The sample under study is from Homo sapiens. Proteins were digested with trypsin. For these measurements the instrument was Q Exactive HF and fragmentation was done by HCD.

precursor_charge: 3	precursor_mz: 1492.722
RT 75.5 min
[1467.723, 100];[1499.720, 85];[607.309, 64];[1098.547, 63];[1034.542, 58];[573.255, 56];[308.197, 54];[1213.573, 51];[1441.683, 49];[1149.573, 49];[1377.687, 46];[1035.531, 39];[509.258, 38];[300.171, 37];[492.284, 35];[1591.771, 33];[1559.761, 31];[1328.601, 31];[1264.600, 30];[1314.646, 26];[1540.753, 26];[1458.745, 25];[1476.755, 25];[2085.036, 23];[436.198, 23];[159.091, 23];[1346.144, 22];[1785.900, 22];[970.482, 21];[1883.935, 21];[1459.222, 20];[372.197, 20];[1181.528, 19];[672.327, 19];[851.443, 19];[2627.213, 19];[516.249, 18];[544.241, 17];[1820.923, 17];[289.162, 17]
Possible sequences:
1. LWESMSTQAFLPSPPLPSDMLTYTELVLDDQGQLVHM[Oxidation]NR (90%)
PTMs: oxidation on M37 | Molecular formula: C198H307N49O63S3 | Taxon: Homo sapiens | Measured neutral mass: 4475.144 Da | Stretches of unproven order: L1-W2, E3-S4, M5-F10, P12-S13, P14-L16, P17-Y23, T24-L26, G32-L34, N38-R39
Assigned peaks: 159.09 [immonium W], 289.16 [y2], 300.17 [b2], 308.20 [int PPL], 372.20 [y3-CH4SO], 436.20 [y3], 492.28 [int PSPPL], 509.26 [y4-CH4SO], 516.25 [b4], 544.24 [int PSDML], 573.26 [y4], 607.31 [int PPLPSD], 672.33 [y5], 970.48 [y8], 1098.55 [y9], 1149.57 [y10-CH4SO], 1181.53 [b10], 1213.57 [y10], 1264.60 [y11-CH4SO], 1328.60 [y11], 1346.14 [y23(2+)], 1377.69 [y12-CH4SO], 1441.68 [y12], 1476.76 [y13-CH4SO], 1499.72 [y26(2+)], 1540.75 [y13], 1591.77 [y28(2+)], 1785.90 [b16], 1883.94 [y16]